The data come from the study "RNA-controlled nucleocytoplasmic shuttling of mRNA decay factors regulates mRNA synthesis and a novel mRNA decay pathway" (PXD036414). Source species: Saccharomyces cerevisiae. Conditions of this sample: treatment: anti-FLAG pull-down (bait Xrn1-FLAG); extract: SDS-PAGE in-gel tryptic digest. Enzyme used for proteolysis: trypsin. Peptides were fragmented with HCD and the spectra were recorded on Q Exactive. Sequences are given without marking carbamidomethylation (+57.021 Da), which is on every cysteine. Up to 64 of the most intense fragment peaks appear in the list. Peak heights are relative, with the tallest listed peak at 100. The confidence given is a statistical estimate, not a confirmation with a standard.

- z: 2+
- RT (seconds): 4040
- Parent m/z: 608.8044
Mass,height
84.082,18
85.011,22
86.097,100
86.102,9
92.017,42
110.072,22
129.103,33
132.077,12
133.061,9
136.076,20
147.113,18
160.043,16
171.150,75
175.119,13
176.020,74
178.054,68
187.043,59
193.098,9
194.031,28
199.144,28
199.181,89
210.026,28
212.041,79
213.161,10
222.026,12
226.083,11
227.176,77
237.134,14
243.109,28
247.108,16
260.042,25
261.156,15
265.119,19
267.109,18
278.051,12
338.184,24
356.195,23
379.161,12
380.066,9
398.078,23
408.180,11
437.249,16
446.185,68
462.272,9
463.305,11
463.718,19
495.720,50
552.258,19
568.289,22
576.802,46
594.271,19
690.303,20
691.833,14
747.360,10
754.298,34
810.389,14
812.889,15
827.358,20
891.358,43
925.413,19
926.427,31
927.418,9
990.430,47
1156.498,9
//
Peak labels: 86.097 [immonium L/I] | 199.181 [a2] | 227.176 [b2] | 446.185 [y6^2] | 495.720 [y7^2] | 990.430 [y7] | 576.802 [precursor-CH4SO^2] | 891.358 [y6] | 754.298 [y5] | 129.103 [y1-H2O] | 926.427 [y7-CH4SO] | 110.072 [immonium H] | 827.358 [y6-CH4SO] | 690.303 [y5-CH4SO] | 552.258 [y8^2] | 463.718 [y7-CH4SO^2] | 594.271 [y4] | 147.113 [y1] | 84.082 [immonium K-NH3] | 261.156 [y2] | 463.305 [b4]
Best hit: IIVHCWM[Oxidation]NK
Match confidence: 99%
Elemental formula: C54H85N15O13S2
Calculated mass: 1215.5893 Da
Bonds covered: 7 of 8
From protein: Cell division control protein 73 (CDC73, Q06697)
Location: 69-77
Protein's organism: Saccharomyces cerevisiae
Residues the ladder does not order: W6-M7